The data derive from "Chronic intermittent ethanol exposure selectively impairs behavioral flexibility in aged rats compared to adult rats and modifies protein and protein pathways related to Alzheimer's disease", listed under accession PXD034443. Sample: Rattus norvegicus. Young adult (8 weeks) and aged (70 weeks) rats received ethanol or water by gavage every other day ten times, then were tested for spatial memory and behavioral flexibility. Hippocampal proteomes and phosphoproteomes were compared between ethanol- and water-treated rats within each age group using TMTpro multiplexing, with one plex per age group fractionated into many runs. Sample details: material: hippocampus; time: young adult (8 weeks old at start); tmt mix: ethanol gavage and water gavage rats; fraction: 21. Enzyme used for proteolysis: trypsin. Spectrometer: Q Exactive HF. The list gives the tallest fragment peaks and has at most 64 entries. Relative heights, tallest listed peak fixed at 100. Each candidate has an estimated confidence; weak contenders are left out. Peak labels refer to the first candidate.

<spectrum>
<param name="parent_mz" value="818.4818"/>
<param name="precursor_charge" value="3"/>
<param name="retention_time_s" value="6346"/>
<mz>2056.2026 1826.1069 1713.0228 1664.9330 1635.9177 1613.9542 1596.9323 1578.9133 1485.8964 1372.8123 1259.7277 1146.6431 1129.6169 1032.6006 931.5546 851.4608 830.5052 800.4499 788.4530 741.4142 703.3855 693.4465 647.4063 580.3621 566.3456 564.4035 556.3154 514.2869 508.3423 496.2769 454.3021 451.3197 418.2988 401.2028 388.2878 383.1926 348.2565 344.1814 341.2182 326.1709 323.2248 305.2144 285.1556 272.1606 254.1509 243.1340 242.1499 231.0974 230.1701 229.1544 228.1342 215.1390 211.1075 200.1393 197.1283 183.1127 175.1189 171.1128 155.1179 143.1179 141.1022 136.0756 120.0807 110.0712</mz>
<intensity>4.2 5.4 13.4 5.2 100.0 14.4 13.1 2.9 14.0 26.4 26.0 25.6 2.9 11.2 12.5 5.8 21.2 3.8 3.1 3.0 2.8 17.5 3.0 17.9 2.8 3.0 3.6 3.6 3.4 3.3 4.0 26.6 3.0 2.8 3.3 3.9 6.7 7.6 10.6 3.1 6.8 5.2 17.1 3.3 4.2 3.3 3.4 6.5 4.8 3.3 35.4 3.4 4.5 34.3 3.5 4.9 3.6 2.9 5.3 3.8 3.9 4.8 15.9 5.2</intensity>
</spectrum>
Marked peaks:
* 451.3197 = y1 +K(+304.21)
* 580.3621 = y2 +E
* 693.4465 = y3 +L
* 830.5052 = y4 +H
* 931.5546 = y5 +T
* 1032.6006 = y6 +T
* 1146.6431 = y7 +N
* 1259.7277 = y8 +I
* 1372.8123 = y9 +I
* 1485.8964 = y10 +I
* 1613.9542 = y11 +Q
* 1713.0228 = y12 +V
* 1826.1069 = y13 +L
* 2056.2026 = y15 +TE
* 228.1342 = b2 +NI
* 285.1556 = b3 +G
* 741.4142 = b7
* 1129.6169 = y7-NH3
* 1596.9323 = y11-NH3
* 211.1075 = b2-NH3
* 200.1393 = a2
* 143.1179 = int. IG-CO
* 171.1128 = int. IG
* 197.1283 = int. LT-H2O
* 215.1390 = int. LT
* 231.0974 = int. TE
* 242.1499 = int. QI
* 243.1340 = int. EL
* 254.1509 = int. GLT-H2O
* 272.1606 = int. GLT
* 326.1709 = int. LTE-H2O
* 341.2182 = int. LVQ
* 344.1814 = int. LTE
* 401.2028 = int. GLTE
* 454.3021 = int. LVQI
* 110.0712 = immonium H
* 305.2144 = tag ion
Call: NIGLTELVQIIINTTHLEK(+304.21) (99%)
Formula: C104[13C]7H190N26[15N]2O33
Calculated monoisotopic mass: 2452.4226 Da
Mass error: +0.4 ppm
Matched intensity: 66%
From protein: Exocyst complex component (Exoc6b, A0ABK0M2U2)
Position in protein: 549-567
Protein's organism: Rattus norvegicus
Order taken from the database: N1-I2, T5-E6